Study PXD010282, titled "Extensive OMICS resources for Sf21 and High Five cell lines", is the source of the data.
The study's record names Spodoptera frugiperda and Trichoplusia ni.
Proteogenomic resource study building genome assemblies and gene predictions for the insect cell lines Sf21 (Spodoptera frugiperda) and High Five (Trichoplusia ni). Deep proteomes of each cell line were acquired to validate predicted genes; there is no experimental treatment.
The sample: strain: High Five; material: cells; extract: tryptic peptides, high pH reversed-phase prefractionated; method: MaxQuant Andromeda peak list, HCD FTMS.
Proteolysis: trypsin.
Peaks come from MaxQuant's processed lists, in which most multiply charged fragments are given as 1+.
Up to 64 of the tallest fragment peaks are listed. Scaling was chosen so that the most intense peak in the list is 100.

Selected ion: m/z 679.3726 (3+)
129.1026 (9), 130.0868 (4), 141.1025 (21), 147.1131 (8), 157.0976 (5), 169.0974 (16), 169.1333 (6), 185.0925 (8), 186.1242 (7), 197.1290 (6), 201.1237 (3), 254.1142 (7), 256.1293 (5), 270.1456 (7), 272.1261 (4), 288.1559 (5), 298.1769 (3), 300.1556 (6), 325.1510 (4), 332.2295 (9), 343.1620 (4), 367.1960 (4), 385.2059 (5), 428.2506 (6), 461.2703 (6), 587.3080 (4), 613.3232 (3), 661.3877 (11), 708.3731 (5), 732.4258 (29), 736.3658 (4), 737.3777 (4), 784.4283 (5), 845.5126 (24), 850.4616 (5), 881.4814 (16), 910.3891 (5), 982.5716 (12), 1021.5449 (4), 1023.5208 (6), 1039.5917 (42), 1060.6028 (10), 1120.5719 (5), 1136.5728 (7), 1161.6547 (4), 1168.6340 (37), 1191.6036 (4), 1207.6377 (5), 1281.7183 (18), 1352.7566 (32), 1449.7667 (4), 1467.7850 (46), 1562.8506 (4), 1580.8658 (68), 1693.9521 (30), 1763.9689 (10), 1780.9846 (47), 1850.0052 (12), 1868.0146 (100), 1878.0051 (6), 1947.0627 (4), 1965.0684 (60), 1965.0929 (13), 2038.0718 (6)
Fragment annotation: y18 1868.01, y15 1580.87, y19 1965.07, y17 1780.98, y14 1467.79, y10 1039.59, y11 1168.63, y13 1352.76, y16 1693.95, y7 732.43, y8 845.51, a2 141.10, y12 1281.72, b2 169.10, y18-H2O 1850.01, y9 982.57, y6 661.39, y17-NH3 1763.97, y1-H2O 129.10, y3 332.23, y1 147.11, int. PS 185.09, int. SSL-H2O 270.15, int. GK 186.12, int. PSS-H2O 254.11, int. LDA 300.16, int. LEGK 428.25, y4 461.27, b3 256.13, int. PS-CO 157.10, b9-H2O 850.46, int. SSL 288.16, int. PSSL 385.21, y14-H2O 1449.77, b4 343.16, b4-H2O 325.15, y15-H2O 1562.85, b8-H2O 737.38, b12 1191.60, y19-H2O 1947.06, int. PSS 272.13, y1-NH3 130.09, int. SL 201.12, int. PSSLLD 613.32
First choice: APSSLLDALEGHLASLEGKK
ID confidence: 99%
Modifications: none | Calculated monoisotopic mass: 2035.0950 Da | Explained intensity: 86% | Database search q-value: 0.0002 | Order not shown by the fragments: S15-L16, G18-K19